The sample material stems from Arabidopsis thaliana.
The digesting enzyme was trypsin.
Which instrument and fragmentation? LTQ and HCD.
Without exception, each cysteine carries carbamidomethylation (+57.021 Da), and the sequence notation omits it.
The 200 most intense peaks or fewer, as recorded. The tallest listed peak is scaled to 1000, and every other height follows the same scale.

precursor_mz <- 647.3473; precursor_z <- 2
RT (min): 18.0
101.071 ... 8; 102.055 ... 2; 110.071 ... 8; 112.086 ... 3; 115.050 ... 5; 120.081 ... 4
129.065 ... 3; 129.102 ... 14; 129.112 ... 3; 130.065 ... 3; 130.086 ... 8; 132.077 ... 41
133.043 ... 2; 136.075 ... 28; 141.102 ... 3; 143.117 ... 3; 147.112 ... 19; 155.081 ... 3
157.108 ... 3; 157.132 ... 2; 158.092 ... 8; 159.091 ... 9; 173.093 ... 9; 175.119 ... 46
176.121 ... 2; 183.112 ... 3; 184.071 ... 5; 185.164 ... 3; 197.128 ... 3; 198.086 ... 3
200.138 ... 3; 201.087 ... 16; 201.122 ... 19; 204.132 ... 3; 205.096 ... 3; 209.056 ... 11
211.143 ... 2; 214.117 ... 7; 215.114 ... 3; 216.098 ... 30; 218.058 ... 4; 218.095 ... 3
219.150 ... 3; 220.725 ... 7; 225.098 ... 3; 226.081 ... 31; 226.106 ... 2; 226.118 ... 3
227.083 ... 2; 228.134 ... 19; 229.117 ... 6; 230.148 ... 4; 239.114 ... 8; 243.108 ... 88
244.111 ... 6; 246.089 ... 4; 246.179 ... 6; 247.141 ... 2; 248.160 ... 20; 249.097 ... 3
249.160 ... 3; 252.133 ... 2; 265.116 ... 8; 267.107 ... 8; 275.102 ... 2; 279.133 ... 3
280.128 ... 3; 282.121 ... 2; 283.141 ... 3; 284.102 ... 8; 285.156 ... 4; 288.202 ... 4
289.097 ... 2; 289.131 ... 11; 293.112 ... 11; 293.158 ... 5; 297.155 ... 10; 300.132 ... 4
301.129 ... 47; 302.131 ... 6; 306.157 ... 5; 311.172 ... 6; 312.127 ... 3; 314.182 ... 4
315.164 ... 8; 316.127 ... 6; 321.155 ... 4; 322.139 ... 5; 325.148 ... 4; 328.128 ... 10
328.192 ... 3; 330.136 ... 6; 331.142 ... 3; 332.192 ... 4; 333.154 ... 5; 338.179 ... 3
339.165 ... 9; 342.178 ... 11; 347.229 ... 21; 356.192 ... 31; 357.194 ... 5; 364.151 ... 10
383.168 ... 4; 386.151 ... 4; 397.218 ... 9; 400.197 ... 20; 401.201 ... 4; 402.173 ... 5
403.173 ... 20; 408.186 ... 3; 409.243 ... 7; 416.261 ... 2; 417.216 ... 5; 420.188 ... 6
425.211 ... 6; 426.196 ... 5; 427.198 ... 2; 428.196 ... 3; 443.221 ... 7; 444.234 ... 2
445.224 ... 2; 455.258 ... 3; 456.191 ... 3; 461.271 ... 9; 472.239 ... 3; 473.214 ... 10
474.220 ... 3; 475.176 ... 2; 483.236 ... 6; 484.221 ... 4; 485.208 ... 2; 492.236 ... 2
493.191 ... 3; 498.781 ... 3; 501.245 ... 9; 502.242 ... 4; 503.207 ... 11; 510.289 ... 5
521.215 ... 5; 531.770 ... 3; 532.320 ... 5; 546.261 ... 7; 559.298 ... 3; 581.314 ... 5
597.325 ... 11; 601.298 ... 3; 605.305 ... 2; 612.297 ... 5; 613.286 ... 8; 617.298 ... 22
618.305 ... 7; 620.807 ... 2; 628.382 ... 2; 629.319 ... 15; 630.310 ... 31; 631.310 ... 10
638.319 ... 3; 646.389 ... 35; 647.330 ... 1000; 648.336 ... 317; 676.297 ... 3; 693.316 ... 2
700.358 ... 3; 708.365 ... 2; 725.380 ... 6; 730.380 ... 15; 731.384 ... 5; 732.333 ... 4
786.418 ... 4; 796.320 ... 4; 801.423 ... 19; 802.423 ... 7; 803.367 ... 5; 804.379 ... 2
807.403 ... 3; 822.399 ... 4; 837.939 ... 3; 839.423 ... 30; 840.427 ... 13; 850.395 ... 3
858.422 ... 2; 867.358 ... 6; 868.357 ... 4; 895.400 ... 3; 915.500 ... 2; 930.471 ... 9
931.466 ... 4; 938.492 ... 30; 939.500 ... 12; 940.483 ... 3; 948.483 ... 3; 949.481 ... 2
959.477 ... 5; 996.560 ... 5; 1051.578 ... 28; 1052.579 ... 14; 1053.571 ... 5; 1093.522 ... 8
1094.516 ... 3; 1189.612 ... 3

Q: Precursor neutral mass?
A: 1292.680 Da, where the mass equals 2 times (m/z − 1.00728).

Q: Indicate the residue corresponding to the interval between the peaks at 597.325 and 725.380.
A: A difference of 128.055 is observed; it matches glutamine (Q), residue mass 128.059.

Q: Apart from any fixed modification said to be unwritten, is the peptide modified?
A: Nope.

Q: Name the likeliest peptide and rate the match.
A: NQLVNQSTYVK, probability 99%

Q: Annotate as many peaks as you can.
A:
243.108	b2
226.081	b2-NH3
356.192	b3
839.423	y7
938.492	y8
136.075	immonium Y
1051.578	y9
147.112	y1
129.102	y1-H2O
1052.579	y9 isotope
840.427	y7 isotope
939.500	y8 isotope
342.178	internal VNQ
597.325	y5
339.165	b3-NH3
130.086	y1-NH3
101.071	immonium Q
409.243	y3
246.179	y2
244.111	b2 isotope
725.380	y6
510.289	y4
581.314	y10-H2O²⁺
357.194	b3 isotope
822.399	y7-NH3
225.098	b2-H2O
338.179	b3-H2O
455.258	b4
215.114	a2
227.083	b2-NH3 isotope

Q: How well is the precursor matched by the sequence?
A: The expected m/z is 647.3435, making the error +5.9 ppm.

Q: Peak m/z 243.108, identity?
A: Peak at m/z 243.108, assigned b2: the first 2 residues (NQ), charge 1+.